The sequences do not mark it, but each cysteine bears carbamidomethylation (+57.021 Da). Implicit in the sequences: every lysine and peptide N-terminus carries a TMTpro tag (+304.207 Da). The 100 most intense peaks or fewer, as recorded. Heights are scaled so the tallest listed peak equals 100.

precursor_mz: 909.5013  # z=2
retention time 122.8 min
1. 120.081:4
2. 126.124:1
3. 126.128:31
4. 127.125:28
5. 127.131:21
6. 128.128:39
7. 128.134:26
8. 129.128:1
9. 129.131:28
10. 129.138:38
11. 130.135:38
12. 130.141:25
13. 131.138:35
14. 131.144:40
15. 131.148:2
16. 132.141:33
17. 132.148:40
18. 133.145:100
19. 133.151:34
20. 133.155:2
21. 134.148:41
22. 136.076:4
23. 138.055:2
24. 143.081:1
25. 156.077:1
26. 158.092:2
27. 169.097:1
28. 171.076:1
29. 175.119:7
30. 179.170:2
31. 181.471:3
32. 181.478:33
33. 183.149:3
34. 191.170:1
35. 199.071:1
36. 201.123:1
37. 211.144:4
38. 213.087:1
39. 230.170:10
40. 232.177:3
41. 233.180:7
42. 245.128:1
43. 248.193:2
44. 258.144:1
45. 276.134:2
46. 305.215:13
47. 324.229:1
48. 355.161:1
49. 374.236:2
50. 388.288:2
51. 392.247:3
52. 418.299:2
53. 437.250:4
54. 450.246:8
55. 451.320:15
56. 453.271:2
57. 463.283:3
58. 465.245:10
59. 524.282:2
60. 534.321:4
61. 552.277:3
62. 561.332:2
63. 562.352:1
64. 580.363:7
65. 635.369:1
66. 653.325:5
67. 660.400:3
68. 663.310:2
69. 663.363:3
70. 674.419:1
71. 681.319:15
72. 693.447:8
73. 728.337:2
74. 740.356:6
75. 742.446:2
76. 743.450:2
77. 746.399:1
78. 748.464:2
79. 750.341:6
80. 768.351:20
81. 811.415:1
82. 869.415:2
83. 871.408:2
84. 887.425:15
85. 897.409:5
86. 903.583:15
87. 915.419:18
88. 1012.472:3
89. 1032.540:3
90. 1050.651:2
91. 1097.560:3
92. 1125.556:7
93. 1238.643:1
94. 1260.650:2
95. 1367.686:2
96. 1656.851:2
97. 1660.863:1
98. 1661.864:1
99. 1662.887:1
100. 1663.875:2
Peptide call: CSESFPLLEK (prob. 99%)
Chemical formula: C69[13C]14H134N14[15N]4O24S | Mass error: -0.5 ppm | Intensity explained: 84% | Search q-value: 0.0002 | Protein match: Serine/threonine-protein kinase DCLK2 (Dclk2, Q6PGN3)
Annotated peaks:
120.081  imm F
126.124  reporter ion
126.128  reporter ion
127.125  reporter ion
127.131  reporter ion
128.128  reporter ion
128.134  reporter ion
129.128  reporter ion
129.131  reporter ion
129.138  reporter ion
130.135  reporter ion
130.141  reporter ion
131.138  reporter ion
131.144  reporter ion
131.148  reporter ion
132.141  reporter ion
132.148  reporter ion
133.145  reporter ion
133.151  reporter ion
133.155  reporter ion
134.148  reporter ion
183.149  internal PL-CO
211.144  internal PL
245.128  internal FP
305.215  intact tag
324.229  internal PLL
437.250  a1
451.320  y1
453.271  internal PLLE
465.245  b1
524.282  a2
552.277  b2
562.352  y2-H2O
580.363  y2
653.325  a3
663.310  b3-H2O
681.319  b3
693.447  y3
740.356  a4
750.341  b4-H2O
768.351  b4
887.425  a5
897.409  b5-H2O
903.583  y5
915.419  b5
1012.472  b6
1050.651  y6
1097.560  a7
1125.556  b7
1238.643  b8
1367.686  b9

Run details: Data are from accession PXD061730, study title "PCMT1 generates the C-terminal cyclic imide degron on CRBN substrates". The study covers Homo sapiens and Mus musculus. The digesting enzyme was trypsin. Instrument and fragmentation method: Orbitrap Eclipse, HCD.